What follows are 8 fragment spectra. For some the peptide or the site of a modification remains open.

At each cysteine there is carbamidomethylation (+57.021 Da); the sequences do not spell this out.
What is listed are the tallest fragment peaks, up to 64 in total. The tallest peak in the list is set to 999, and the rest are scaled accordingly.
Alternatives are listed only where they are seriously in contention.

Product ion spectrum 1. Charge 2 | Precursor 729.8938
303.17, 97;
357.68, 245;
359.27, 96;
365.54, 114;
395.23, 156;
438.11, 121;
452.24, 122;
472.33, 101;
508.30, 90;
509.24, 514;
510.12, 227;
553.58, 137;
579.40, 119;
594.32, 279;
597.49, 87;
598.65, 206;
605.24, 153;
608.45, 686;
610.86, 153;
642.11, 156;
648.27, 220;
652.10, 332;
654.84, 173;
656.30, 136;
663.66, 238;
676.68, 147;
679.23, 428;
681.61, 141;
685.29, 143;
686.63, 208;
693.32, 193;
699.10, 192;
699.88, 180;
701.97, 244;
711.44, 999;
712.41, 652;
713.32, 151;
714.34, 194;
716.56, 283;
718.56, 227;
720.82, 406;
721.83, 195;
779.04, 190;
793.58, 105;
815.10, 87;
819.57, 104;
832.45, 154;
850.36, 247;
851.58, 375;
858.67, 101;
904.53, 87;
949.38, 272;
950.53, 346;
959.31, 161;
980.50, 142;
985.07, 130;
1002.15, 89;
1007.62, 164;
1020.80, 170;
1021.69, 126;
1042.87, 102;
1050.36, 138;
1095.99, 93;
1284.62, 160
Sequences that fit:
1. EIFYLLAVGNYR picked at isotope +1 | about even
Neutral mass: 1457.773 Da (M+1 peak)
Annotated peaks: 452.24 is y3, 509.24 is y4, 510.12 is y4 M+1, 608.45 is y10++ or y5, 648.27 is b5-H2O, 679.23 is y6, 832.45 is b7-H2O, 850.36 is b7, 949.38 is b8

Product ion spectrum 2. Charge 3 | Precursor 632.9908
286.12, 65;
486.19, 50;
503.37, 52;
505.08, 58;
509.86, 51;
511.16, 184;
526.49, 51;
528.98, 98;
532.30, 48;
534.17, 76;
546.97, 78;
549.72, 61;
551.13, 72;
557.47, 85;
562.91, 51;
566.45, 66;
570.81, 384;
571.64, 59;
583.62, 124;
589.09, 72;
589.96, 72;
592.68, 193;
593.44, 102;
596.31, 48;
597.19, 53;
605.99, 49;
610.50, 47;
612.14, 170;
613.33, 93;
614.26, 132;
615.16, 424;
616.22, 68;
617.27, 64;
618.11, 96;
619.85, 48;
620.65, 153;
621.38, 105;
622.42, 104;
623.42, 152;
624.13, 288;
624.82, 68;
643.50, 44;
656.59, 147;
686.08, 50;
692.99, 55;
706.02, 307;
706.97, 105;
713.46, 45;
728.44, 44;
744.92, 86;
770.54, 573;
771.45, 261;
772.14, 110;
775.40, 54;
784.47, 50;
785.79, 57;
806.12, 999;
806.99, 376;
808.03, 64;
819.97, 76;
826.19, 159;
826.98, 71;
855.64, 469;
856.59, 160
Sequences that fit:
1. ADVAEVCVQAILHDEVK picked at isotope +1 | almost certain
Neutral mass: 1895.951 Da (M+1 peak)
Annotated peaks: 286.12 is b3, 486.19 is b5, 570.81 is y15+++, 656.59 is y11++, 706.02 is y12++, 770.54 is y13++, 806.12 is y14++, 826.19 is b15++, 855.64 is y15++

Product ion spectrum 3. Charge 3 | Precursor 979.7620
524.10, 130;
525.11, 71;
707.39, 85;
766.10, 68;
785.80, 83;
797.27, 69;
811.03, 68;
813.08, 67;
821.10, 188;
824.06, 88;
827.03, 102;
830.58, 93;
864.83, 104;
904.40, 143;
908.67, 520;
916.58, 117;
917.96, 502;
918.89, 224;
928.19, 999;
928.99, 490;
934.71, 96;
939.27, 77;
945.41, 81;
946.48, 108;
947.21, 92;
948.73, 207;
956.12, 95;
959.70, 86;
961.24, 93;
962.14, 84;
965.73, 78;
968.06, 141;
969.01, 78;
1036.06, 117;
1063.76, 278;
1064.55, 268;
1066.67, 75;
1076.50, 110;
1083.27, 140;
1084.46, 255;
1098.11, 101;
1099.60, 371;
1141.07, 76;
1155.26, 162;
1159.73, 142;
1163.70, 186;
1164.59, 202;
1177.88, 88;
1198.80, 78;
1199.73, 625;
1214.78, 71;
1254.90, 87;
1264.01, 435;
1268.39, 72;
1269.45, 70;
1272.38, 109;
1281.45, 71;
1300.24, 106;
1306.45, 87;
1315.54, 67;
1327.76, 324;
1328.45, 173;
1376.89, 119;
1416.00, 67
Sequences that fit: no confident match
Neutral mass: 2936.264 Da

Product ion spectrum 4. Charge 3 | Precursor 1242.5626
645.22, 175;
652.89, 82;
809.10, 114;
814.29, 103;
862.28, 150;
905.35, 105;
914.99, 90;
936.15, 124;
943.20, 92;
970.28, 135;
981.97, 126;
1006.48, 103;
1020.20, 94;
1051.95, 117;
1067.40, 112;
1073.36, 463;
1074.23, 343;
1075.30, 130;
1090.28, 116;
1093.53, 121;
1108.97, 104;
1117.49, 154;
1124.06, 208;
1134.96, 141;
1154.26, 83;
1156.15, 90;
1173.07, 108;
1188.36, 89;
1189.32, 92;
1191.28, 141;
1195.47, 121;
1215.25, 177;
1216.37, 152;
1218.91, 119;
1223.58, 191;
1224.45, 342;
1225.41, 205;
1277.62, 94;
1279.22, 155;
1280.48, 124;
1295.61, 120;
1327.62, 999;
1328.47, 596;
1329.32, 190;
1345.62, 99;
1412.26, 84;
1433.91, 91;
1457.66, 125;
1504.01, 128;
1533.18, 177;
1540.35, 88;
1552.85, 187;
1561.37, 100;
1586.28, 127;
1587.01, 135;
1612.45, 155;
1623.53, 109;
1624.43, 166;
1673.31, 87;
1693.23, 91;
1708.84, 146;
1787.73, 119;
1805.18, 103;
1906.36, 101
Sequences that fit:
1. IETFNPASCDGSPTNTFYVGGNTCQTFIDQGAVR picked at isotope +1 | about even
2. IETFNPASCDGSPTNTFYVGGNTCQTFLDQGAVR picked at isotope +1 | about even
These differ only by I and L, which have the same mass.
Neutral mass: 3724.666 Da (M+1 peak)
Annotated peaks, assuming the first: 645.22 is y6, 905.35 is y8, 1006.48 is y9, 1020.20 is b9, 1067.40 is y19++, 1117.49 is y10-NH3 or b10-H2O, 1223.58 is y22++, 1295.61 is y24++, 1623.53 is y15

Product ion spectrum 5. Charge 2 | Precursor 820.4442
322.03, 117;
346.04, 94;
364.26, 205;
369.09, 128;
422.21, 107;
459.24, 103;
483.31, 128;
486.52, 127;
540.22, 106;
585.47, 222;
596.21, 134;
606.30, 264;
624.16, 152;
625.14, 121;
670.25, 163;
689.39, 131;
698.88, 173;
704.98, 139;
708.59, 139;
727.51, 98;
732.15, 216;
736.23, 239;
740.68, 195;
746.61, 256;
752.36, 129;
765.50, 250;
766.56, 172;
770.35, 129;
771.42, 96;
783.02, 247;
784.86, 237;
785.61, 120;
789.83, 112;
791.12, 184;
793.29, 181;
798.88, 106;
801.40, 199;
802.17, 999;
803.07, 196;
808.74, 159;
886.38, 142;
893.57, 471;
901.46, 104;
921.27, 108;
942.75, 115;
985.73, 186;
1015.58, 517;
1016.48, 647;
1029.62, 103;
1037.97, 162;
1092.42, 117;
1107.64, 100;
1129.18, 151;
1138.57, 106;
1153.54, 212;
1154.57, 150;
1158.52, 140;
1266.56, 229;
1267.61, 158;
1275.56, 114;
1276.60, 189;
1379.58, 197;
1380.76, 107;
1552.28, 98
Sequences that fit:
1. FSEFIEDWVLILK picked at isotope +1 | almost certain
Neutral mass: 1638.874 Da (M+1 peak)
Annotated peaks: 364.26 is b3, 483.31 is a4, 585.47 is y5, 606.30 is b5-H2O, 746.61 is y12++, 1015.58 is y8, 1153.54 is b9, 1154.57 is b9 M+1, 1266.56 is b10, 1267.61 is b10 M+1, 1379.58 is b11, 1380.76 is b11 M+1

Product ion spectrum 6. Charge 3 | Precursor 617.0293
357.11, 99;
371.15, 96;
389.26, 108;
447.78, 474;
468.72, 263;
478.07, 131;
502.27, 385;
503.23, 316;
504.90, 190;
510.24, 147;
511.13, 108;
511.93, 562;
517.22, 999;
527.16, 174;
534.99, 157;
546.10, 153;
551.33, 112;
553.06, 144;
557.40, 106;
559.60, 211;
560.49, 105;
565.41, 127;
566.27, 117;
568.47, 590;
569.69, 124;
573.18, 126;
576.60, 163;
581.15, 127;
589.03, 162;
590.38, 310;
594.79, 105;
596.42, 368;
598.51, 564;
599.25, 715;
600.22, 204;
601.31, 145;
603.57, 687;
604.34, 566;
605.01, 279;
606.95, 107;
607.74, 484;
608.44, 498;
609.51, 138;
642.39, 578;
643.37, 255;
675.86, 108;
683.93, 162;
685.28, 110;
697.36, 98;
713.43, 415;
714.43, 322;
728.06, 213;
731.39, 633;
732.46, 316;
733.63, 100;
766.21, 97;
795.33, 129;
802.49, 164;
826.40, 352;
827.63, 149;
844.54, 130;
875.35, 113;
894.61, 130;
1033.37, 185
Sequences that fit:
1. VQRPSLNVQLAPDLVAK picked at isotope +1 | almost certain
Neutral mass: 1848.066 Da (M+1 peak)
Annotated peaks: 447.78 is b8++, 478.07 is y9++, 511.93 is b9++, 551.33 is b5-NH3, 568.47 is b10++ or b5, 642.39 is y6, 643.37 is y6 M+1, 713.43 is y7, 795.33 is b7, 826.40 is y8, 875.35 is y16++, 894.61 is b8

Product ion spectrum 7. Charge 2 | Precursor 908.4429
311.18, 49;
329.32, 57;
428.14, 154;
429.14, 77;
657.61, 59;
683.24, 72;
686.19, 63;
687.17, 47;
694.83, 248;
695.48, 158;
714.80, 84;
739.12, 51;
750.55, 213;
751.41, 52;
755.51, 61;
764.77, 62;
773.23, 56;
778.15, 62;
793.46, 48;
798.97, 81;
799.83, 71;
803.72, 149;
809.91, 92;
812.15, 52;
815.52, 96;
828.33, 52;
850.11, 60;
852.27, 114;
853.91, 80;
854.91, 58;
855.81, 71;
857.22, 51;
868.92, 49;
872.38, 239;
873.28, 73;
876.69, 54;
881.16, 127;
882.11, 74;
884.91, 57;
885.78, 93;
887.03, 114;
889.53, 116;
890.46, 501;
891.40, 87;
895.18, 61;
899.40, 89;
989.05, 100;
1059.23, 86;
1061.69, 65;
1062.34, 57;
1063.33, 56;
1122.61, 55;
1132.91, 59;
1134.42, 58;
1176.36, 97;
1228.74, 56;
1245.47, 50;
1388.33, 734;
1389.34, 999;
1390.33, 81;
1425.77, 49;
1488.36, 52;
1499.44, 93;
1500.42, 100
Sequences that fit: not identified
Neutral mass: 1814.871 Da

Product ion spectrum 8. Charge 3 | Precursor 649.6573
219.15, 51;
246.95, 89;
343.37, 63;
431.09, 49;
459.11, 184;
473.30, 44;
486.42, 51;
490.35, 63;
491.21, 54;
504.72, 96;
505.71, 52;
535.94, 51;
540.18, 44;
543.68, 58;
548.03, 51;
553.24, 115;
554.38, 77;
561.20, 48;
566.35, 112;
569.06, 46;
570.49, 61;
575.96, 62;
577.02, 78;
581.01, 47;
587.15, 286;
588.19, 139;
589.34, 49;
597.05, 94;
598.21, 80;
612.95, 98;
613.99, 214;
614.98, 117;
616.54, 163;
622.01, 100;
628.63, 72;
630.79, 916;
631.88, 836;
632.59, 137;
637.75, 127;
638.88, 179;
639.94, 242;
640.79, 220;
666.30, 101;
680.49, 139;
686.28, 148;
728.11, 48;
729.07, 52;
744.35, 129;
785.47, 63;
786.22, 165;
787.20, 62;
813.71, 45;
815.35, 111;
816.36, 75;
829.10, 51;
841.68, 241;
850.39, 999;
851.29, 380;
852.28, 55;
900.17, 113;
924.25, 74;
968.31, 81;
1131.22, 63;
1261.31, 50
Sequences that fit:
1. VFEDGKEYYEVQVNVK picked at isotope +1 | almost certain
Neutral mass: 1945.950 Da (M+1 peak)
Annotated peaks: 219.15 is a2, 246.95 is b2, 459.11 is y4, 548.03 is b5, 566.35 is b9++, 587.15 is y5, 588.19 is y5 M+1, 616.54 is y15+++, 630.79 is b10++, 680.49 is b11++, 686.28 is y6, 728.11 is y12++, 744.35 is b12++, 786.22 is y13++, 815.35 is y7, 816.36 is y7 M+1, 850.39 is y14++, 900.17 is b15++, 968.31 is b8, 1131.22 is b9

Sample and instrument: organism=Ceratopteris richardii. Native protein complexes of fern (Ceratopteris richardii) frond extract were separated by size exclusion chromatography to profile co-fractionating proteins. Runs are consecutive fractions of a single separation, with no treatment comparison. The protease here was trypsin. Data acquired on Orbitrap Fusion. Low-resolution MS/MS; allow 0.5 m/z on fragment masses.